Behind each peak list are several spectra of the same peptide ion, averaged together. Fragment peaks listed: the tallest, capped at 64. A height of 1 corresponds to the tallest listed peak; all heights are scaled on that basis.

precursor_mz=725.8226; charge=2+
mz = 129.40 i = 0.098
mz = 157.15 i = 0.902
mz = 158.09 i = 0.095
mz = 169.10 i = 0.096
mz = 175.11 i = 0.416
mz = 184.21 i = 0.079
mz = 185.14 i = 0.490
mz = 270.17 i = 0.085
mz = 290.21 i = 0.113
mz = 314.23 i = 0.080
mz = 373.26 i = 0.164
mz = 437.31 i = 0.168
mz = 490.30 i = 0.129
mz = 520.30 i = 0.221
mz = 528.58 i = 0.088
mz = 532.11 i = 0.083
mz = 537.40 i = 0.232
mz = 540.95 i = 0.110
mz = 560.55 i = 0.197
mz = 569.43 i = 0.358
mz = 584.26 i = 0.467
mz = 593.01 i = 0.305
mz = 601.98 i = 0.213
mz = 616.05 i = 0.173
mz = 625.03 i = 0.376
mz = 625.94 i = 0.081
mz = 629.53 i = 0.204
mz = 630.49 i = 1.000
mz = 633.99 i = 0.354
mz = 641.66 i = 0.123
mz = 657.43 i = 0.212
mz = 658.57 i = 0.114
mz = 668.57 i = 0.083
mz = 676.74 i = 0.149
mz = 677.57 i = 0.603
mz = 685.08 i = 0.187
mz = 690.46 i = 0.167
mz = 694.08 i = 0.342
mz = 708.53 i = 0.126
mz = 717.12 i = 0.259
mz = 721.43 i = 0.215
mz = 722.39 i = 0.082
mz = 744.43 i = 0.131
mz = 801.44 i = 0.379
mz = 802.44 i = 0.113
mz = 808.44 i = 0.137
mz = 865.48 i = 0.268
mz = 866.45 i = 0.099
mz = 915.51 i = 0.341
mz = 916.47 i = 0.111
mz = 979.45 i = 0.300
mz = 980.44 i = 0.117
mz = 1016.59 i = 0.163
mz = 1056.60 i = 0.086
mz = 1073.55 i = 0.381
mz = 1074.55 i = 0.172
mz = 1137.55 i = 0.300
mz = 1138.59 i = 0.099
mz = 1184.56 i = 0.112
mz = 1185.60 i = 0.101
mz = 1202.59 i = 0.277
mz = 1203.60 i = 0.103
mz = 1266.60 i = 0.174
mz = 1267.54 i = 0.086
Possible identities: {"ALEGTNGSHFM[+15.9949]DR": "99%"}
Modifications: oxidation on M11
Monoisotopic mass: 1449.6307 Da
Share of listed intensity explained: 42%
Bond coverage: 12 of 12
Order not shown by the fragments: none
Identified fragments: 157.15 a_2+, 185.14 b_2+, 584.26 y_4+, 175.11 y_1+, 569.43 y_10++, 633.99 y_11++, 979.45 y_8+, 1137.55 y_10+, 865.48 y_7+, 717.12 prec-H2O++, 721.43 y_5+, 1266.60 y_11+, 437.31 y_3+, 690.46 y_12++, 808.44 y_6+, 490.30 y_8++, 980.44 y_8+ isotope, 290.21 y_2+, 540.95 y_9++, 1138.59 y_10+ isotope, 866.45 y_7+ isotope, 1267.54 y_11+ isotope, 722.39 y_5+ isotope, 314.23 b_3+

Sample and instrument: Organism(s): Zea mays. Fragmentation type: HCD. Expect fragment mass errors of up to 0.5 m/z.